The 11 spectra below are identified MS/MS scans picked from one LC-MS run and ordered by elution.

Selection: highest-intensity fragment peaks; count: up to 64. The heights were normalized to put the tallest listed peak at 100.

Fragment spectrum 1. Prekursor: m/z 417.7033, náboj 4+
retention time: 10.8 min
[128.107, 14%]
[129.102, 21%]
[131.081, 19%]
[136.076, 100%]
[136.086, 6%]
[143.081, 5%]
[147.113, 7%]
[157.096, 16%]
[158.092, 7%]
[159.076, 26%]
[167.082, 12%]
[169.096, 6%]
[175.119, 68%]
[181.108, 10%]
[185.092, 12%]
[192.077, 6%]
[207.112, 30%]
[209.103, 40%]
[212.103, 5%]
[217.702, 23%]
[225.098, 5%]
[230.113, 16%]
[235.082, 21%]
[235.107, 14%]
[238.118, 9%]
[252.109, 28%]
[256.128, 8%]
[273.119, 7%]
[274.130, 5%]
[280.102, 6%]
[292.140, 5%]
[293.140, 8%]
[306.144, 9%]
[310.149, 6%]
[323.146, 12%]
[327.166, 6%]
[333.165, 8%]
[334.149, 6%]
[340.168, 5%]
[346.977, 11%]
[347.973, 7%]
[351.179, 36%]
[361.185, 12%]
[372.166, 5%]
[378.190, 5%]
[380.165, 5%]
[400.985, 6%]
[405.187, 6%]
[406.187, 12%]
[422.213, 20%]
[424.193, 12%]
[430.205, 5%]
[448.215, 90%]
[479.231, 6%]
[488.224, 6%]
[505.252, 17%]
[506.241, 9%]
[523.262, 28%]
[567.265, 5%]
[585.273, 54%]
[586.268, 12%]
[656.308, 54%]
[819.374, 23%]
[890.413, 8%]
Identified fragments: 175.119 is y1 +R; 361.185 is y3 +AD; 448.215 is y4 +S; 585.273 is y5 +H; 293.140 is y5++; 656.308 is y6 +A; 819.374 is y7 +Y; 890.413 is y8 +A; 351.179 is b3 +VNH; 422.213 is b4 +A; 523.262 is b5 +T; 158.092 is y1-NH3; 273.119 is y2-NH3; 430.205 is y4-H2O; 567.265 is y5-H2O; 333.165 is b3-H2O; 334.149 is b3-NH3; 405.187 is b4-NH3; 505.252 is b5-H2O; 506.241 is b5-NH3; 131.081 is internal SA-CO; 143.081 is internal AA; 157.096 is internal PS-CO; 159.076 is internal SA; 167.082 is internal PS-H2O; 181.108 is internal HA-CO; 185.092 is internal PS; 207.112 is internal AY-CO; 209.103 is internal HA; 212.103 is internal SAA-H2O; 225.098 is internal HS; 230.113 is internal SAA; 235.107 is internal AY; 238.118 is internal PSA-H2O; 252.109 is internal NH; 256.128 is internal PSA; 292.140 is internal HAT-H2O; 306.144 is internal AAY; 310.149 is internal HAT; 323.146 is internal NHA; 327.166 is internal PSAA; 372.166 is internal YAH; 424.193 is internal NHAT; 136.076 is Y immonium
Best candidate: VNHATPSAAYAHSADR
Confidence: near certain
Chemical formula: C70H106N24O24
Theoretical neutral mass: 1666.7812 Da
Explained intensity: 82%
Precursor neutral mass: 1666.784 Da

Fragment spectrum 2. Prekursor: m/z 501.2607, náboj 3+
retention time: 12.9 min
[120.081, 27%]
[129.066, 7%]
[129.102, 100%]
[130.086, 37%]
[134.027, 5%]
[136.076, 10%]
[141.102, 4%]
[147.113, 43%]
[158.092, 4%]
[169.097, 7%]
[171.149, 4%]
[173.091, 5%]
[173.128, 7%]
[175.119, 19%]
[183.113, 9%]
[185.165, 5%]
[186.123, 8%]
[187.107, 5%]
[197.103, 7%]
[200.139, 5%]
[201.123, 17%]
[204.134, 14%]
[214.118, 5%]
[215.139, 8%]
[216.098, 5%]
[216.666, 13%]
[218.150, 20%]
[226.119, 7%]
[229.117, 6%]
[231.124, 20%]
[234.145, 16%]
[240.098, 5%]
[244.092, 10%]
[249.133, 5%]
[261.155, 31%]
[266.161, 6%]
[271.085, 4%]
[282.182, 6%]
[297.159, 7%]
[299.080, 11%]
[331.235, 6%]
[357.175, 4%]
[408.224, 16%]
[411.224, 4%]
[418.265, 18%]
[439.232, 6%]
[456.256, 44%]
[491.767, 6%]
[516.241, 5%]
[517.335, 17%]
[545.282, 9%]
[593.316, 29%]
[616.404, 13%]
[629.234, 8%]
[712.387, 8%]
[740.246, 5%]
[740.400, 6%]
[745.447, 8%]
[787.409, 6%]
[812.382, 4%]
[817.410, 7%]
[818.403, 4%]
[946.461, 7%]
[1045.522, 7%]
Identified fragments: 147.113 is y1 +K; 218.150 is y2 +A; 331.235 is y3 +L; 418.265 is y4 +S; 517.335 is y5 +V; 616.404 is y6 +V; 745.447 is y7 +E; 266.161 is b2 +KH; 629.234 is b5 +C[+58.0055]SD; 129.102 is y1-H2O; 130.086 is y1-NH3; 200.139 is y2-H2O; 201.123 is y2-NH3; 249.133 is b2-NH3
Best candidate: KHC[+58.0055]SDKEVVSLAK
Confidence: very likely
Precursor neutral mass: 1500.760 Da

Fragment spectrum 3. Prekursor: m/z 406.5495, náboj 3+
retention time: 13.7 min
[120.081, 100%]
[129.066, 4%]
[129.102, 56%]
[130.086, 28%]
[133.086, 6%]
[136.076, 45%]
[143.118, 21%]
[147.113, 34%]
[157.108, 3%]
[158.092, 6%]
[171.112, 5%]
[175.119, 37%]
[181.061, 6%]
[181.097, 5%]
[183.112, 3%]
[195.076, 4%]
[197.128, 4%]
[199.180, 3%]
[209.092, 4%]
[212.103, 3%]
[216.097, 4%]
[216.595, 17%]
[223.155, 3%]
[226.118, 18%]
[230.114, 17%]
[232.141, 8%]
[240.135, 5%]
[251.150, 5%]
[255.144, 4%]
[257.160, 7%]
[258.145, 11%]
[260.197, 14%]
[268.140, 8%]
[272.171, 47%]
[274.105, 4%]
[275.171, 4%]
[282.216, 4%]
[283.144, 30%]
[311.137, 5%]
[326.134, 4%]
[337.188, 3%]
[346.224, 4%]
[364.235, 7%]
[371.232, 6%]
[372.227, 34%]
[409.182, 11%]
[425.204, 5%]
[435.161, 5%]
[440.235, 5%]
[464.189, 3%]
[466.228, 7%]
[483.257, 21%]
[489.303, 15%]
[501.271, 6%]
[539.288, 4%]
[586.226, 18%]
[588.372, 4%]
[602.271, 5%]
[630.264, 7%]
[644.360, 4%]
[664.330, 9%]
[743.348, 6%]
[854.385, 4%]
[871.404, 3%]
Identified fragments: 147.113 is y1 +K; 260.197 is y2 +I; 489.303 is y4 +TQ; 588.372 is y5 +V; 216.097 is b2 +SQ; 630.264 is b5 +RPC[+58.0055]; 129.102 is y1-H2O; 130.086 is y1-NH3; 371.232 is y3-NH3; 602.271 is a5
Best candidate: SQRPC[+58.0055]VTQIK
Confidence: very likely
Precursor neutral mass: 1216.627 Da

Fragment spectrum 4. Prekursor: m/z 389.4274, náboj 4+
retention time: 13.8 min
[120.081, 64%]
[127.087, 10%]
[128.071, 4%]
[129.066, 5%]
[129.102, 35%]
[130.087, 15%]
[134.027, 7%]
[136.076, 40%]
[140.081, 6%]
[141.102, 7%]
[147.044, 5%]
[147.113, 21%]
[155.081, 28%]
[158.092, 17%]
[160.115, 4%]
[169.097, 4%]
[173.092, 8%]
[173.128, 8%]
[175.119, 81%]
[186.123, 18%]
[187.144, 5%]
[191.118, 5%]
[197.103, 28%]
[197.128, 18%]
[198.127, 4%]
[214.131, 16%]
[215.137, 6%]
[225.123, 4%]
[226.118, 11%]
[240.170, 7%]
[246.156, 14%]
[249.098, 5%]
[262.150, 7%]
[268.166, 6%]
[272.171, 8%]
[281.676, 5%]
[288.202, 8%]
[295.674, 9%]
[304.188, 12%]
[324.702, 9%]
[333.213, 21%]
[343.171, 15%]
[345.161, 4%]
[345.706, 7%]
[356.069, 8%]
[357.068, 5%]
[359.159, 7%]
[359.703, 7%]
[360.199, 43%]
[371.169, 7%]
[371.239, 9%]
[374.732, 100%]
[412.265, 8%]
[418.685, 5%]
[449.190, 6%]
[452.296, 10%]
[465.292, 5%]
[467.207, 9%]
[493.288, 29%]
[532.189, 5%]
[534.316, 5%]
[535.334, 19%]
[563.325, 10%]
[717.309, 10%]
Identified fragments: 175.119 is y1 +R; 246.156 is y2 +A; 360.199 is y3 +N; 717.309 is b6; 359.159 is b6++; 158.092 is y1-NH3; 343.171 is y3-NH3; 186.123 is a2; 120.081 is F immonium
Best candidate: NVHDNHFC[+58.0055]AVNAR
Confidence: very likely
Precursor neutral mass: 1553.680 Da

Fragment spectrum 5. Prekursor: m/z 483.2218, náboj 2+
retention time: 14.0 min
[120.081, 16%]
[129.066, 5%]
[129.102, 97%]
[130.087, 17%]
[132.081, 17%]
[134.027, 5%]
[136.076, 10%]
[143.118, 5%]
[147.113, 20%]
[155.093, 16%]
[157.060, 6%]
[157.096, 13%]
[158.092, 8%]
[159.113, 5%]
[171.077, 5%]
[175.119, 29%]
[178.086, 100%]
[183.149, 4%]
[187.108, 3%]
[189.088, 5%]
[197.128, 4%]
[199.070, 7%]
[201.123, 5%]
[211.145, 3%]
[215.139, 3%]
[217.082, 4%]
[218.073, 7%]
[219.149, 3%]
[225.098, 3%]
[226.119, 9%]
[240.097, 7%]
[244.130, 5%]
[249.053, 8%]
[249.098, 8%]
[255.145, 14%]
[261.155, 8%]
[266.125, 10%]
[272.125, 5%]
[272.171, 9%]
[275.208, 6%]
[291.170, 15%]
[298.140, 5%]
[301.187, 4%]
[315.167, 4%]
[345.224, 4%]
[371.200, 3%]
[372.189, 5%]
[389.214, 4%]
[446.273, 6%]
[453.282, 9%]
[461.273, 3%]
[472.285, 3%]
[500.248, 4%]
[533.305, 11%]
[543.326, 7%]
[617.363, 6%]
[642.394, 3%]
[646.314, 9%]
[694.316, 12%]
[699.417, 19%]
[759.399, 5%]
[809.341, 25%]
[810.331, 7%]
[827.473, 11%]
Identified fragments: 175.119 is y1 +R; 345.224 is y3 +GL; 446.273 is y4 +T; 533.305 is y5 +S; 694.316 is y6 +C[+58.0055]; 809.341 is y7 +D; 157.096 is b2 +GV; 272.125 is b3 +D; 158.092 is y1-NH3; 129.102 is a2; 244.130 is a3
Best candidate: GVDC[+58.0055]STGLR
Confidence: very likely
Precursor neutral mass: 964.429 Da

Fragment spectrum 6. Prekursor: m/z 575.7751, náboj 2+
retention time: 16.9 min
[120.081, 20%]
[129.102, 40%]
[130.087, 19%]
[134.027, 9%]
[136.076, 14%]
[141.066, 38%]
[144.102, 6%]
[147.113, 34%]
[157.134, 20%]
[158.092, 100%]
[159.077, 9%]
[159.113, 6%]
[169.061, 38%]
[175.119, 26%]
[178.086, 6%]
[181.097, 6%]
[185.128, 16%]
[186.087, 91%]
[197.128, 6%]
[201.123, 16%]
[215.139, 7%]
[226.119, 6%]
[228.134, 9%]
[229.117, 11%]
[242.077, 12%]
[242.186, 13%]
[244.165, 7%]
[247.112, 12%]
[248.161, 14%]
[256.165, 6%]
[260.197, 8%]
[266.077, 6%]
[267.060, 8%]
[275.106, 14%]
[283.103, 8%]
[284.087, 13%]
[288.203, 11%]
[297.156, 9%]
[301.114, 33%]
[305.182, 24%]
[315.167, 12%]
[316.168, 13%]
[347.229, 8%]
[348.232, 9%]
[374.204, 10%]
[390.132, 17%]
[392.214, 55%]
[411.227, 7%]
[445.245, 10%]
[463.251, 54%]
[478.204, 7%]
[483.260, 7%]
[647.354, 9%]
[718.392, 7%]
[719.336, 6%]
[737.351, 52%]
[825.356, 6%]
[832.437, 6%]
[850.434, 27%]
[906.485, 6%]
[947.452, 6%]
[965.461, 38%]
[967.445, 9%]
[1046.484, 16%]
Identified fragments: 147.113 is y1 +K; 248.161 is y2 +T; 305.182 is y3 +G; 392.214 is y4 +S; 463.251 is y5 +A; 737.351 is y7 +C[+58.0055]I; 850.434 is y8 +L; 965.461 is y9 +D; 186.087 is b2 +NA; 301.114 is b3 +D; 129.102 is y1-H2O; 130.087 is y1-NH3; 374.204 is y4-H2O; 445.245 is y5-H2O; 719.336 is y7-H2O; 947.452 is y9-H2O; 169.061 is b2-NH3; 283.103 is b3-H2O; 284.087 is b3-NH3; 158.092 is a2; 141.066 is internal AS-H2O; 157.134 is internal IA-CO; 159.077 is internal AS; 185.128 is internal IA; 201.123 is internal DL-CO; 229.117 is internal DL; 247.112 is internal LC[+58.0055]-CO; 275.106 is internal LC[+58.0055]; 390.132 is internal DLC[+58.0055]
Best candidate: NADLC[+58.0055]IASGTK
Confidence: very likely
Precursor neutral mass: 1149.536 Da

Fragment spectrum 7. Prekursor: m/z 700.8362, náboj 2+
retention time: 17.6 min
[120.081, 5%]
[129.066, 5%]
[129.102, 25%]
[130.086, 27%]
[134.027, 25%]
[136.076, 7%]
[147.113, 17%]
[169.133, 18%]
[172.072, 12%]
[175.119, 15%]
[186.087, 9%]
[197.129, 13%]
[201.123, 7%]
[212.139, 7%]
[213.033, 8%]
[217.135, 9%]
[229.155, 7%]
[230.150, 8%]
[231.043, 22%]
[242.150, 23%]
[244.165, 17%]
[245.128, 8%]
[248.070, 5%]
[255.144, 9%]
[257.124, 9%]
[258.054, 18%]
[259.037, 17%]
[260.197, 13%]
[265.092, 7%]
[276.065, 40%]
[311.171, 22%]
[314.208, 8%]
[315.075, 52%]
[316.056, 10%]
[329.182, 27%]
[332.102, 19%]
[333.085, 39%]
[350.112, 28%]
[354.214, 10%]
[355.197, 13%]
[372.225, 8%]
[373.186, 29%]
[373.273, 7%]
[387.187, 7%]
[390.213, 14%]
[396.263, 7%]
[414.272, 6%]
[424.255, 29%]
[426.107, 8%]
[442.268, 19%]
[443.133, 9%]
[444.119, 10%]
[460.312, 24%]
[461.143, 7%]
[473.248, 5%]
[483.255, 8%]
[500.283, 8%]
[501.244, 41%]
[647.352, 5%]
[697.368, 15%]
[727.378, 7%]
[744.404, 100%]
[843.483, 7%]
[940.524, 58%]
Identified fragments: 147.113 is y1 +K; 244.165 is y2 +P; 372.225 is y3 +Q; 500.283 is y4 +Q; 647.352 is y5 +F; 744.404 is y6 +P; 940.524 is y8 +PV; 276.065 is b2 +C[+58.0055]N; 333.085 is b3 +G; 461.143 is b4 +Q; 129.102 is y1-H2O; 130.086 is y1-NH3; 354.214 is y3-H2O; 355.197 is y3-NH3; 483.255 is y4-NH3; 727.378 is y6-NH3; 258.054 is b2-H2O; 259.037 is b2-NH3; 315.075 is b3-H2O; 316.056 is b3-NH3; 443.133 is b4-H2O; 444.119 is b4-NH3; 134.027 is a1; 248.070 is a2; 169.133 is internal PV-CO; 172.072 is internal NG; 186.087 is internal GQ; 197.129 is internal PV; 217.135 is internal PF-CO; 245.128 is internal PF; 257.124 is internal QQ; 373.186 is internal PFQ; 501.244 is internal PFQQ; 697.368 is internal PVPFQQ; 120.081 is F immonium
Best candidate: C[+58.0055]NGQPVPFQQPK
Confidence: very likely
Precursor neutral mass: 1399.658 Da

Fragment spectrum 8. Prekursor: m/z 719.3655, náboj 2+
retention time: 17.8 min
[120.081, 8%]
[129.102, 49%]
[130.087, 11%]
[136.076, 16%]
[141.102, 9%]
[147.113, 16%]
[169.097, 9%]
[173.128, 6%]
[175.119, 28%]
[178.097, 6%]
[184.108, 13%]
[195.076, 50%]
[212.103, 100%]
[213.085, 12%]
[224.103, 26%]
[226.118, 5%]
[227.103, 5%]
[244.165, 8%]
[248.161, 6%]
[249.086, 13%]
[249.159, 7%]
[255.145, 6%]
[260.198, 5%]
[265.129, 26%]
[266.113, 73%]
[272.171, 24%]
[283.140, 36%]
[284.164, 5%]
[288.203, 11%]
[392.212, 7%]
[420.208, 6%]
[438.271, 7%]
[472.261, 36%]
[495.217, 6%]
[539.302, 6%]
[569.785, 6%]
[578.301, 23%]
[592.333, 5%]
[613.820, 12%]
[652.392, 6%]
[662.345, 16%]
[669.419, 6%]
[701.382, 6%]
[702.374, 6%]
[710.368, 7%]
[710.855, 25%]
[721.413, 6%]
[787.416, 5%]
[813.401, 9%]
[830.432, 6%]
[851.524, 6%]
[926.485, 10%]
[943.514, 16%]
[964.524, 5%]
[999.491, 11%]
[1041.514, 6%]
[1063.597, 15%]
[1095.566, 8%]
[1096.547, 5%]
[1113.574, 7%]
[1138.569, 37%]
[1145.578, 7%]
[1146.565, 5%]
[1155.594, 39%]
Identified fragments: 175.119 is y1 +R; 272.171 is y2 +P; 669.419 is y5 +IQR; 830.432 is y6 +C[+58.0055]; 943.514 is y7 +L; 472.261 is y7++; 1155.594 is y9 +PD; 578.301 is y9++; 613.820 is y10++ +A; 662.345 is y11++ +P; 212.103 is b2 +NP; 283.140 is b3 +A; 495.217 is b5 +PD; 539.302 is y4-NH3; 652.392 is y5-NH3; 813.401 is y6-NH3; 926.485 is y7-NH3; 1041.514 is y8-NH3; 1138.569 is y9-NH3; 569.785 is y9-NH3++; 195.076 is b2-NH3; 265.129 is b3-H2O; 266.113 is b3-NH3; 184.108 is a2; 255.145 is a3; 710.368 is p-H2O++; 710.855 is p-NH3++; 141.102 is internal PA-CO; 169.097 is internal PA; 213.085 is internal PD
Best candidate: NPAPDLC[+58.0055]IQRPR
Confidence: very likely
Precursor neutral mass: 1436.716 Da

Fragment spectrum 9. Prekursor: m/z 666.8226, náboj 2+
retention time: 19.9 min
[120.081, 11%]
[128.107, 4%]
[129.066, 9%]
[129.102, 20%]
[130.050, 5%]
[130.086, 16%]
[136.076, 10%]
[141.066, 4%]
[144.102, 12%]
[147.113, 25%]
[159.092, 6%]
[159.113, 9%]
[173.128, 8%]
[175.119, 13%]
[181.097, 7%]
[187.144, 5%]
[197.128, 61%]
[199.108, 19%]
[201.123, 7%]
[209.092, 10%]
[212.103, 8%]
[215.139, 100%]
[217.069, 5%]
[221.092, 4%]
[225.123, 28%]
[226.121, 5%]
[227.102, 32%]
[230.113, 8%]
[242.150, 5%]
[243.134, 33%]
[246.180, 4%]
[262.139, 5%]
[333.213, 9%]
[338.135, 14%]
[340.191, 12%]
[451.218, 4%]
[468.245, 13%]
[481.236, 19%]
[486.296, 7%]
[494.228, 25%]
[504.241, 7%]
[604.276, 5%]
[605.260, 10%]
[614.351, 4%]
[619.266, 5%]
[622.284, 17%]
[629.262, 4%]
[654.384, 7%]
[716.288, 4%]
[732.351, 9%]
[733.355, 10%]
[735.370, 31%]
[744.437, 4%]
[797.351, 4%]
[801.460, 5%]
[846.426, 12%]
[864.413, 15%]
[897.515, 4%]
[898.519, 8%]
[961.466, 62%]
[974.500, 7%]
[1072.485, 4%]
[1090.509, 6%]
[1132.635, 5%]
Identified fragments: 147.113 is y1 +K; 246.180 is y2 +V; 333.213 is y3 +S; 494.228 is y4 +C[+58.0055]; 622.284 is y5 +Q; 735.370 is y6 +L; 864.413 is y7 +E; 961.466 is y8 +P; 481.236 is y8++; 1090.509 is y9 +E; 243.134 is b2 +EL; 129.102 is y1-H2O; 130.086 is y1-NH3; 604.276 is y5-H2O; 605.260 is y5-NH3; 225.123 is b2-H2O; 451.218 is b4-H2O; 215.139 is a2; 199.108 is internal EP-CO; 209.092 is internal EP-H2O; 227.102 is internal EP; 242.150 is internal LQ; 468.245 is internal PELQ; 629.262 is internal PELQC[+58.0055]; 716.288 is internal PELQC[+58.0055]S
Best candidate: ELEPELQC[+58.0055]SVK
Confidence: very likely
Precursor neutral mass: 1331.631 Da

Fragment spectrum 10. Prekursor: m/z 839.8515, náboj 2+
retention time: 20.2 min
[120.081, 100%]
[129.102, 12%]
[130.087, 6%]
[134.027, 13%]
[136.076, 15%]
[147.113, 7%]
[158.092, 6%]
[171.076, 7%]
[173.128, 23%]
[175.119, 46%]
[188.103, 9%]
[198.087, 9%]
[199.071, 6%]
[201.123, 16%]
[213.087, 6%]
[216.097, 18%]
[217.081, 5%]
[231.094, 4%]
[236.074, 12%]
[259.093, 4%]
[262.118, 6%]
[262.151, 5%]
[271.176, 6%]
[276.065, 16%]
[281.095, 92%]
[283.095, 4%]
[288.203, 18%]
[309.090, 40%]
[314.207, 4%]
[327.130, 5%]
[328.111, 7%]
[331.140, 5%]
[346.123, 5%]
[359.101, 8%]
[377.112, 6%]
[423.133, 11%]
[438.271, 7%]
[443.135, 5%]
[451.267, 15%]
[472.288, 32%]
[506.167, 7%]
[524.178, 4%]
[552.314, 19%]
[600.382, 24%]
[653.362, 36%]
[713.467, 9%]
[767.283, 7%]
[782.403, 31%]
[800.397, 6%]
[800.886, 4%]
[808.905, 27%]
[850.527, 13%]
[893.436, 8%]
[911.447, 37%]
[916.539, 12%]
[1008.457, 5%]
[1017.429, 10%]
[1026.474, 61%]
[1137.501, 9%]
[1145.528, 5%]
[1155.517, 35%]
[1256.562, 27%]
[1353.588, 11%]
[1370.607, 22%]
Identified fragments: 175.119 is y1 +R; 288.203 is y2 +L; 451.267 is y3 +Y; 552.314 is y4 +T; 653.362 is y5 +T; 782.403 is y6 +E; 911.447 is y7 +E; 1026.474 is y8 +D; 1155.517 is y9 +E; 1256.562 is y10 +T; 1370.607 is y11 +N; 309.090 is b2 +FC[+58.0055]; 423.133 is b3 +N; 524.178 is b4 +T; 158.092 is y1-NH3; 271.176 is y2-NH3; 893.436 is y7-H2O; 1008.457 is y8-H2O; 1137.501 is y9-H2O; 1353.588 is y11-NH3; 506.167 is b4-H2O; 281.095 is a2; 188.103 is internal NT-CO; 198.087 is internal NT-H2O; 216.097 is internal NT; 259.093 is internal EE; 276.065 is internal C[+58.0055]N; 328.111 is internal TED-H2O; 346.123 is internal TED; 359.101 is internal C[+58.0055]NT-H2O; 377.112 is internal C[+58.0055]NT; 120.081 is F immonium; 136.076 is Y immonium
Best candidate: FC[+58.0055]NTEDEETTYLR
Confidence: very likely
Precursor neutral mass: 1677.688 Da

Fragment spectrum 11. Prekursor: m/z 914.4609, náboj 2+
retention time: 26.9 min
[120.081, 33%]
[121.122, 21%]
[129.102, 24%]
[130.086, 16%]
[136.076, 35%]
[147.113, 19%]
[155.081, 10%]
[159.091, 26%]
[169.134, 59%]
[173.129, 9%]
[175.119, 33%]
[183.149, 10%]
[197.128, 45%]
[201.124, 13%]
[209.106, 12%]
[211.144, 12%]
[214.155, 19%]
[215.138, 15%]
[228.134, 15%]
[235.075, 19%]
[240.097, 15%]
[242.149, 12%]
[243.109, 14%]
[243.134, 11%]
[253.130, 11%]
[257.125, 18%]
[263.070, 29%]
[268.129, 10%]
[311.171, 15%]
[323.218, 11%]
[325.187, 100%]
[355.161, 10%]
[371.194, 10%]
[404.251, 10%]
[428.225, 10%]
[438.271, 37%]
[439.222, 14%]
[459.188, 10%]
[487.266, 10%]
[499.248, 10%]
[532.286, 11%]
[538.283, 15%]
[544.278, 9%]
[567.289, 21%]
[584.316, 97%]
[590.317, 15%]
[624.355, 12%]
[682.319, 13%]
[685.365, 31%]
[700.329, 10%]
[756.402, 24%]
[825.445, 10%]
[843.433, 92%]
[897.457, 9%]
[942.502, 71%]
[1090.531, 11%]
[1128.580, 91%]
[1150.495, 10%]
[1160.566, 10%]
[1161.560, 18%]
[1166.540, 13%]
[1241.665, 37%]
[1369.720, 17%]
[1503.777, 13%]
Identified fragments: 175.119 is y1 +R; 487.266 is y5; 584.316 is y6 +P; 685.365 is y7 +T; 756.402 is y8 +A; 843.433 is y9 +S; 942.502 is y10 +V; 1128.580 is y11 +W; 1241.665 is y12 +L; 1369.720 is y13 +Q; 263.070 is b2 +TC[+58.0055]; 459.188 is b4 +PV; 700.329 is b6 +QL; 567.289 is y6-NH3; 682.319 is b6-H2O; 235.075 is a2; 169.134 is internal PV-CO; 197.128 is internal PV; 214.155 is internal QL-CO; 228.134 is internal VQ; 242.149 is internal QL; 325.187 is internal PVQ; 438.271 is internal PVQL; 624.355 is internal PVQLW; 159.091 is W immonium
Best candidate: TC[+58.0055]PVQLWVSATPPAGSR
Confidence: very likely
Precursor neutral mass: 1826.907 Da

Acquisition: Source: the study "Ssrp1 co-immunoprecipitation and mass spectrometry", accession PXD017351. In terms of species, the sample is from Mus musculus. Anti-HA magnetic bead immunoprecipitation from cell lysates, SDS elution, SDS-PAGE, digestion and labelling; EASY-nLC 1200 coupled to Q Exactive HF-X; searched with Proteome Discoverer 2.2. Sample details: strain: E14 embryonic stem cells; material: cells; treatment: control: 3HA tag only (empty pCAG-3HA); extract: anti-HA immunoprecipitation. The peptides come from proteins digested with trypsin. The method of fragmentation was HCD.